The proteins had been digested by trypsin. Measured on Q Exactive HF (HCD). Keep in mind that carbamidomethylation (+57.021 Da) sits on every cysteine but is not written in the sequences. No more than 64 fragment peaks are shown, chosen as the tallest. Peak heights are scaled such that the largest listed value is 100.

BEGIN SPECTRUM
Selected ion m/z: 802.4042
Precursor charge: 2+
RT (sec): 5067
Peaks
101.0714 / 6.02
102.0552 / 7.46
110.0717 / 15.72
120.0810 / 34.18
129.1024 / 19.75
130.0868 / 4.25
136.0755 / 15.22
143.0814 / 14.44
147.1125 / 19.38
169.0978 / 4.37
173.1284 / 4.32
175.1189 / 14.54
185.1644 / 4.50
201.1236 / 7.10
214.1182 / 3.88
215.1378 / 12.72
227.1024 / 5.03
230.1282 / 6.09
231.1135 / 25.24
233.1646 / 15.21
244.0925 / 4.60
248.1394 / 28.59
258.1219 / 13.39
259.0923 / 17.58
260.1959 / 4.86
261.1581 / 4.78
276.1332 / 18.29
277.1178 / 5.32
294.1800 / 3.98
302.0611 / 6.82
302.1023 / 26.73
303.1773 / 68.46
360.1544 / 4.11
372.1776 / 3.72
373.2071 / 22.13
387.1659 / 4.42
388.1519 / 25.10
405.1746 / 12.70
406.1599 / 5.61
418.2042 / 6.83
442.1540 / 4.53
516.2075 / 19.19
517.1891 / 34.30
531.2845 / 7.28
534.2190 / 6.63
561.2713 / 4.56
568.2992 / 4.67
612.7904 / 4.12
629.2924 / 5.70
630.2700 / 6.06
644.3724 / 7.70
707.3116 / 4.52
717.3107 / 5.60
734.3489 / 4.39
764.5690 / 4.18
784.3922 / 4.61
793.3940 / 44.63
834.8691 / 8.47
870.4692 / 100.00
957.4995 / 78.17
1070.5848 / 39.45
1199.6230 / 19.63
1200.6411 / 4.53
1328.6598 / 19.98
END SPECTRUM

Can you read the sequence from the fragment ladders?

The neutral mass is 1602.794 Da for the 2+ precursor at m/z 802.4042.

Starting from water plus a proton (19.018), the y series reads from the C-terminus:
y1 175.1189: +156.1011 = R
y2 303.1773: +128.0584 = Q
y3 418.2042: +115.0269 = D
y4 531.2845: +113.0803 = L/I
y5 644.3724: +113.0879 = L/I
y7 870.4692: +226.0968 = possibly E + P (order not shown)
y8 957.4995: +87.0303 = S
y9 1070.5848: +113.0853 = L/I
y10 1199.6230: +129.0382 = E
y11 1328.6598: +129.0368 = E
Going from the last y ion to the whole peptide (MH+): 275.14 = possibly F + Q, or K + M(+15.99) (order not shown)

Start at 1.007 (a proton) and follow the b series from the N-terminus:
b2 276.1332: +275.1259 = possibly F + Q, or K + M(+15.99) (order not shown)
b3 405.1746: +129.0414 = E
b4 534.2190: +129.0444 = E

The steps fix <gap 275.1259>EELS<gap 226.0968>LLDQR, where a mass stands for residues that they leave open. Any L could be I.

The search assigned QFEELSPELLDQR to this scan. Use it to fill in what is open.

The gap of 275.1259 is QF, calculated 275.127.
The gap of 226.0968 is PE, calculated 226.095.
The whole peptide comes to 1602.789 Da, against 1602.794 measured.

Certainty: 99%
Peak identities: 175.1189 -> y1; 303.1773 -> y2; 418.2042 -> y3; 531.2845 -> y4; 644.3724 -> y5; 870.4692 -> y7; 957.4995 -> y8; 1070.5848 -> y9; 1199.6230 -> y10; 1328.6598 -> y11; 276.1332 -> b2; 405.1746 -> b3; 534.2190 -> b4; 258.1219 -> b2-H2O; 387.1659 -> b3-H2O; 388.1519 -> b3-NH3; 516.2075 -> b4-H2O; 517.1891 -> b4-NH3; 629.2924 -> b5-H2O; 630.2700 -> b5-NH3; 717.3107 -> b6-NH3; 101.0714 -> a1; 248.1394 -> a2; 793.3940 -> p-H2O^2+; 173.1284 -> internal-LS-CO; 201.1236 -> internal-LS; 227.1024 -> internal-PE; 244.0925 -> internal-DQ; 259.0923 -> internal-EE; 277.1178 -> internal-FE; 372.1776 -> internal-EEL; 406.1599 -> internal-FEE; 568.2992 -> internal-PELLD; 102.0552 -> imm(E); 120.0810 -> imm(F)